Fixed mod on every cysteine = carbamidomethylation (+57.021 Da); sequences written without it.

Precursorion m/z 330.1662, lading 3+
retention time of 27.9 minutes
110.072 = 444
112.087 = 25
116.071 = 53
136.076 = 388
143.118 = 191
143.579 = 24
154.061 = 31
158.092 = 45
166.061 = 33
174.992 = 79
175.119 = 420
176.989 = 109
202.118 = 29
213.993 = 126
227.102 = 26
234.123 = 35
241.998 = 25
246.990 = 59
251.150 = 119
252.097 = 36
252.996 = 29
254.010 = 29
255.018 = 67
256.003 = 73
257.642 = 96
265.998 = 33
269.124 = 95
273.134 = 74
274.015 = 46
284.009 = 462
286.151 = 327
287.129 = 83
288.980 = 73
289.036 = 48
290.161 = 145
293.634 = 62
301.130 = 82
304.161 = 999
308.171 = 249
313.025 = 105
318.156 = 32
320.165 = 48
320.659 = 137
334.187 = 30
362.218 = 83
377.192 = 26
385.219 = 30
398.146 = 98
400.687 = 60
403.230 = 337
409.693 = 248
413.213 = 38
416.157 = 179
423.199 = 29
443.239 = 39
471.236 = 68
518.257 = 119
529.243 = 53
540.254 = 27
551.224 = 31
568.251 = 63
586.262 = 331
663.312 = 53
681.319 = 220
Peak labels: 175.119: y1 +R; 304.161: y2 +Q[+0.9840]; 403.230: y3 +V; 202.118: y3(2+); 518.257: y4 +D; 681.319: y5 +Y; 409.693: y6(2+) +H; 308.171: b3 +GLH; 471.236: b4 +Y; 586.262: b5 +D; 293.634: b5(2+); 158.092: y1-NH3; 286.151: y2-H2O; 385.219: y3-H2O; 663.312: y5-H2O; 400.687: y6-H2O(2+); 290.161: b3-H2O; 568.251: b5-H2O; 143.118: a2; 443.239: a4; 251.150: internal LH; 273.134: internal HY-CO; 301.130: internal HY; 416.157: internal HYD; 529.243: internal LHYD; 110.072: imm. H; 112.087: imm. R-NH3; 136.076: imm. Y
Top candidate: GLHYDVQ[+0.9840]R
Probability correct: 99%
Modifications: deamidation on Q7
Molecular formula: C43H65N13O14
Calculated monoisotopic mass: 987.4774 Da
Precursor error: -0.6 ppm
Intensity explained: 69%
Precursor neutral mass: 987.477 Da

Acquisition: Sample organism: Homo sapiens. Digestion enzyme: trypsin. Fragmentation | HCD.